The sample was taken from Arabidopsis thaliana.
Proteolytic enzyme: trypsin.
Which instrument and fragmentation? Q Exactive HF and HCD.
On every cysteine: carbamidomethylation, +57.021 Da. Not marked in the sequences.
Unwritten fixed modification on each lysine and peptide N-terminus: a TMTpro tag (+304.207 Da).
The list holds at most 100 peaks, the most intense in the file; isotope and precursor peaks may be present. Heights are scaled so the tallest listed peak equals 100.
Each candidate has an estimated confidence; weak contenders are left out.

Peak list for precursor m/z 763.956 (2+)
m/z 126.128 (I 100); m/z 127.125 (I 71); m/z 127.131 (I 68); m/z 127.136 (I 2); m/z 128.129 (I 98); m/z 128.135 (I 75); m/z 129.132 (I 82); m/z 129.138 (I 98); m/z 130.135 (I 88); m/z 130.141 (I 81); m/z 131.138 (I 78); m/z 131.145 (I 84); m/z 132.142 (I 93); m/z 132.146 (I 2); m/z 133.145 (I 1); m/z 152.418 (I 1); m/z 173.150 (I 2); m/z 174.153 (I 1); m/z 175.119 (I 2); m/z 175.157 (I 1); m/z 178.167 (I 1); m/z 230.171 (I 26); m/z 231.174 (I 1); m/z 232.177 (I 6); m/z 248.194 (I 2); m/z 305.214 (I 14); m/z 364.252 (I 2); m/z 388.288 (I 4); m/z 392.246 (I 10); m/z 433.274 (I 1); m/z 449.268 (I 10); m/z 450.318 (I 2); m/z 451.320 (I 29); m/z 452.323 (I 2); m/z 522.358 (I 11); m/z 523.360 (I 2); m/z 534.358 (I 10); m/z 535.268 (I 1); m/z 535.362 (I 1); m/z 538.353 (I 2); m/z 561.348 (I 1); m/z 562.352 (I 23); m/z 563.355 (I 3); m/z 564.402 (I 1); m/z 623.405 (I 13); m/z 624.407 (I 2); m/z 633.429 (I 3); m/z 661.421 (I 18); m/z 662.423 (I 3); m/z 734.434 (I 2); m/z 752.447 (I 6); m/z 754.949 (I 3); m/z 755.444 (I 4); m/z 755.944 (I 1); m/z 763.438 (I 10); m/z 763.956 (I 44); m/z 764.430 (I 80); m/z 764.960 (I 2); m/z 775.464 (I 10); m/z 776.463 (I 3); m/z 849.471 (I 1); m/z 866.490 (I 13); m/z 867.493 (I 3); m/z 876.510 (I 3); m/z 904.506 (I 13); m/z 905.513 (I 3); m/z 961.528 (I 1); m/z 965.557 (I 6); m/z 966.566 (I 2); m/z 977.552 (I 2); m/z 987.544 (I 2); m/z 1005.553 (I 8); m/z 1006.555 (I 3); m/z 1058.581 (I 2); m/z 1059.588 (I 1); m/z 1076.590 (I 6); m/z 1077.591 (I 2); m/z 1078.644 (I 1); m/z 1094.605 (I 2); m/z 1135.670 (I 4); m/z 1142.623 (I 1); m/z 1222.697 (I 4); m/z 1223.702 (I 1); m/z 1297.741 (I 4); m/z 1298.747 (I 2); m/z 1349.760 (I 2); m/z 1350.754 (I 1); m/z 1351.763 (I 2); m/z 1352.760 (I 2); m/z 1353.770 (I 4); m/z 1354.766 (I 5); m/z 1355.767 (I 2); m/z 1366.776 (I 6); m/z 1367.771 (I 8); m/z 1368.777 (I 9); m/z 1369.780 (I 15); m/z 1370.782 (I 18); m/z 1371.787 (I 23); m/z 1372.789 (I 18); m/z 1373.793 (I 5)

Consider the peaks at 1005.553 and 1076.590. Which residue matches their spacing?
The peaks are 71.037 apart, matching alanine (A) with residue mass 71.037.

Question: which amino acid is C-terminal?
K, lysine.

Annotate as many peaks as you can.
reporter	126.128
reporter	129.138
reporter	128.129
reporter	132.142
reporter	130.135
reporter	131.145
reporter	129.132
reporter	130.141
reporter	131.138
reporter	128.135
reporter	127.125
reporter	127.131
p++	763.956
y1	451.320
b3	562.352
b4	661.421
cleaved tag	305.214
y3	623.405
y5	866.490
b6	904.506
y2	522.358
b1	392.246
b2	449.268
b5	775.464
a3	534.358
b7	1005.553
b8	1076.590
y4	752.447
y6	965.557
p-NH3++	755.444
y8	1135.670
a4	633.429
p-H2O++	754.949
y5 13C	867.493
b3 13C	563.355
a6	876.510
b6 13C	905.513
b4 13C	662.423
b5 13C	776.463
b7 13C	1006.555
reporter	132.146
a1	364.252
b7-H2O	987.544
y3 13C	624.407
b8-H2O	1058.581
b8 13C	1077.591
y1 13C	452.323
y4-H2O	734.434
y6 13C	966.566
y2 13C	523.360
reporter	127.136
a3 13C	535.362
reporter	133.145
y7	1078.644
y5-NH3	849.471
p-NH3++ 13C	755.944
b8-H2O 13C	1059.588

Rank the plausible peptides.
  SGLVNETAK | 0.99

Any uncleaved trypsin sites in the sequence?
There are none.